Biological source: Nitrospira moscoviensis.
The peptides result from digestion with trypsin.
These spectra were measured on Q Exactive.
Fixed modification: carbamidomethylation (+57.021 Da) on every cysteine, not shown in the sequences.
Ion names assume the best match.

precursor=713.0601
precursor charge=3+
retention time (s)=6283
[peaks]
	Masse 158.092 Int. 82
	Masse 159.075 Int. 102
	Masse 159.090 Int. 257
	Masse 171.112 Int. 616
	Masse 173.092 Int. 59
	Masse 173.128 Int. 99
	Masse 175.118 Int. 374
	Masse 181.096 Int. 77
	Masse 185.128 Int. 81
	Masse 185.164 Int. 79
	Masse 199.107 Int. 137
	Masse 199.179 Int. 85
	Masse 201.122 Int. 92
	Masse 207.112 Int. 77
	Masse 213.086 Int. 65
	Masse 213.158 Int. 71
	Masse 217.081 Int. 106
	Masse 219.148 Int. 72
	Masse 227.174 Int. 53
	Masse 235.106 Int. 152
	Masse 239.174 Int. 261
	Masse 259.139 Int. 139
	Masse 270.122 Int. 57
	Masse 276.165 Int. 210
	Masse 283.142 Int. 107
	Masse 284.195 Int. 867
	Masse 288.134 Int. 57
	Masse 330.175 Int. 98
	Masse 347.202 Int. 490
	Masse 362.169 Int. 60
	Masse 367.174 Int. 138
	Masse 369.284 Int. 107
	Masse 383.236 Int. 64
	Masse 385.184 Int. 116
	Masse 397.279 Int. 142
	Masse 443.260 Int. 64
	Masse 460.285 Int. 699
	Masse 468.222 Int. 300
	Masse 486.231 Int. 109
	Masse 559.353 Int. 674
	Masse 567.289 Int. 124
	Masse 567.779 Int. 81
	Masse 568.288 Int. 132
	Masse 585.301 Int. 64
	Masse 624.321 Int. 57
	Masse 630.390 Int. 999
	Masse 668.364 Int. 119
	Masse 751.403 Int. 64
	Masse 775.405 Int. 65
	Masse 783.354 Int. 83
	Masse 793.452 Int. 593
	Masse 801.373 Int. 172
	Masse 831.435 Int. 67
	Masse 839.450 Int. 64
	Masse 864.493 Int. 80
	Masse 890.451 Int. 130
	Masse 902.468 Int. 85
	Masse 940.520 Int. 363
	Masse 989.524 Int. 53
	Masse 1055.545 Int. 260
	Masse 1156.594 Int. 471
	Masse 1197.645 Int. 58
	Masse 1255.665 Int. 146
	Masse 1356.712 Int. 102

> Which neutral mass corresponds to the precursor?
2136.158 Da, from (m/z − 1.00728) × 3.

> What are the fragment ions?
{"y(1)-NH3": 158.09, "imm(W)": 159.09, "b(2)": 171.11, "AT internal": 173.09, "TV-CO internal": 173.13, "y(1)": 175.12, "PT-H2O internal": 181.10, "AI internal": 185.13, "VL-CO internal": 185.16, "PT internal": 199.11, "IL-CO internal": 199.18, "TV internal": 201.12, "YA-CO internal": 207.11, "VL internal": 213.16, "TD internal": 217.08, "IL internal": 227.17, "YA internal": 235.11, "y(2)-NH3": 259.14, "TW-H2O internal": 270.12, "y(2)": 276.17, "b(3)": 284.20, "TW internal": 288.13, "y(3)-NH3": 330.18, "y(3)": 347.20, "PTW-H2O internal": 367.17, "a(4)": 369.28, "PTW internal": 385.18, "b(4)": 397.28, "y(4)-NH3": 443.26, "y(4)": 460.29, "PTWT internal": 486.23, "y(5)": 559.35, "PTWTV internal": 585.30, "y(6)": 630.39, "y(7)": 793.45, "b(8)-H2O": 864.49, "y(8)": 940.52, "y(9)": 1055.55, "y(10)": 1156.59, "b(11)": 1197.65, "y(11)": 1255.67, "y(12)": 1356.71}

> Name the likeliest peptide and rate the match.
VAILPTWTVTDFYAVLATR (99%)

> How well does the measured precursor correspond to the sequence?
Calculation gives m/z 713.0613, hence an error of -1.6 ppm.

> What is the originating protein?
PIN domain-containing protein (NITMOv2_3173, A0A0K2GG26), residues 34 to 52.

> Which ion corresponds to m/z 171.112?
m/z 171.112, ion b(2), the first 2 residues (VA), charge 1+.